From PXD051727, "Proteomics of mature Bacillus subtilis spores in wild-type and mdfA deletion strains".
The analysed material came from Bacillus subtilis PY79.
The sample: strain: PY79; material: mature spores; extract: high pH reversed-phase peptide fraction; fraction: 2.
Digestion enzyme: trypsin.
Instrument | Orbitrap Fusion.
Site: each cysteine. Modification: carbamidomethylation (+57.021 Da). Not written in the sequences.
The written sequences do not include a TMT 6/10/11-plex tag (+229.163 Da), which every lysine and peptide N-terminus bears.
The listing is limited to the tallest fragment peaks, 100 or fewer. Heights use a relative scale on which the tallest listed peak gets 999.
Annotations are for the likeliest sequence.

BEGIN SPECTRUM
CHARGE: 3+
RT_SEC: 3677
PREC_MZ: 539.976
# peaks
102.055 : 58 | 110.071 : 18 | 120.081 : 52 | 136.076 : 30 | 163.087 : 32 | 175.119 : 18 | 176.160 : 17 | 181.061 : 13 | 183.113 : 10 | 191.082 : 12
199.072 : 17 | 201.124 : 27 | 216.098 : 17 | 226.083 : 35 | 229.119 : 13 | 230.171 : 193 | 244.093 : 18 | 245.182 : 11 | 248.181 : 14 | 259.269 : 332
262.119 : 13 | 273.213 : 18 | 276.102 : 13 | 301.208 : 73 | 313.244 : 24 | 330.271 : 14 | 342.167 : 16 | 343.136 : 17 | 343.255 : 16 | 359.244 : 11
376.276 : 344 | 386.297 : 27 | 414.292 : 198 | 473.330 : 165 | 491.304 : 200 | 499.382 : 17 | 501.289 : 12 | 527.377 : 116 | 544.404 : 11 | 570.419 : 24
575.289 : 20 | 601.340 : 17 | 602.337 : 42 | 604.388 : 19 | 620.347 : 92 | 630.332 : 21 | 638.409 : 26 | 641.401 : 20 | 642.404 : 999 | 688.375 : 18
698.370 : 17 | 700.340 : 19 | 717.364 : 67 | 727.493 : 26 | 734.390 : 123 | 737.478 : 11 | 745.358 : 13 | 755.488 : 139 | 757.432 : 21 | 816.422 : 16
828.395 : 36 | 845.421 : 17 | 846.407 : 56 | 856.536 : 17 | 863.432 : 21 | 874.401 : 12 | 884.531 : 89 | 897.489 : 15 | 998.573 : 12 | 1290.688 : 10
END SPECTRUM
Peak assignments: 376.28 y1 +K, 491.30 y2 +D, 620.35 y3 +E, 734.39 y4 +N, 863.43 y5 +E, 301.21 b1 +A, 414.29 b2 +L, 527.38 b3 +I, 642.40 b4 +D, 755.49 b5 +I, 884.53 b6 +E, 998.57 b7 +N, 602.34 y3-H2O, 717.36 y4-NH3, 845.42 y5-H2O, 846.41 y5-NH3, 737.48 b5-H2O, 273.21 a1, 386.30 a2, 499.38 a3, 727.49 a5, 856.54 a6, 201.12 int. ID-CO, 216.10 int. EN-CO, 226.08 int. EN-H2O, 229.12 int. ID, 244.09 int. EN, 102.06 immonium E, 230.17 tag ion
Proposed peptide: ALIDIENEDK
Assignment confidence: firm, 99%
Elemental formula: C65[13C]8H122N14[15N]2O24
Calculated monoisotopic mass: 1616.9027 Da
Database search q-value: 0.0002
Organism: Bacillus subtilis
Observed mass: 1616.906 Da